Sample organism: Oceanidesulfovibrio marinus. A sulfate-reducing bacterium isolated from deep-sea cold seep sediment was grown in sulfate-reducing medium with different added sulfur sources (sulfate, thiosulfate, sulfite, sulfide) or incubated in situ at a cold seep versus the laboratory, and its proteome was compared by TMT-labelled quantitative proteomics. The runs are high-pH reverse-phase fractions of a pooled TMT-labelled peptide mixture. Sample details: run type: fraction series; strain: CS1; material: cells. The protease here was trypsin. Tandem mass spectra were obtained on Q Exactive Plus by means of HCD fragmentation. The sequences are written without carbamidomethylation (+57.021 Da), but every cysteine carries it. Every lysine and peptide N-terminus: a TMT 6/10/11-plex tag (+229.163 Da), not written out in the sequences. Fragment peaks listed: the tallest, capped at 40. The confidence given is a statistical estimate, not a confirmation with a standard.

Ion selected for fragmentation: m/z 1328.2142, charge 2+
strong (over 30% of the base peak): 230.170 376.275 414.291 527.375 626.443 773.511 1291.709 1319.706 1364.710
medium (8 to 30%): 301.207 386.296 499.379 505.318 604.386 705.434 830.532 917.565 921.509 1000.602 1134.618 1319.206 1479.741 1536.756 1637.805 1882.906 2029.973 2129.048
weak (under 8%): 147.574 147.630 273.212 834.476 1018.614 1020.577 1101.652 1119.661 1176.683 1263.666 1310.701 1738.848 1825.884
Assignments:
376.275 y1 +K
505.318 y2 +E
604.386 y3 +V
705.434 y4 +T
834.476 y5 +E
921.509 y6 +S
1020.577 y7 +V
1134.618 y8 +N
1263.666 y9 +E
1364.710 y10 +T
1479.741 y11 +N[Deamidated]
1536.756 y12 +G
1637.805 y13 +T
1738.848 y14 +T
1825.884 y15 +S
1882.906 y16 +G
2029.973 y17 +F
2129.048 y18 +V
301.207 b1 +A
414.291 b2 +L
527.375 b3 +I
626.443 b4 +V
773.511 b5 +F
830.532 b6 +G
917.565 b7 +S
1018.614 b8 +T
1119.661 b9 +T
1176.683 b10 +G
1291.709 b11 +N[Deamidated]
1000.602 b8-H2O
1101.652 b9-H2O
273.212 a1
386.296 a2
499.379 a3
1319.206 p-H2O^2
1319.706 p-NH3^2
230.170 intact tag
Ranked matches:
1. ALIVFGSTTGN[Deamidated]TENVSETVEK [99%]
Elemental formula: C110[13C]8H193N25[15N]2O41; Theoretical neutral mass: 2654.4056 Da; Error: +3.1 ppm; Share of listed intensity explained: 97%; Bond coverage: 20 of 20; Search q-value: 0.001; Organism: Oceanidesulfovibrio marinus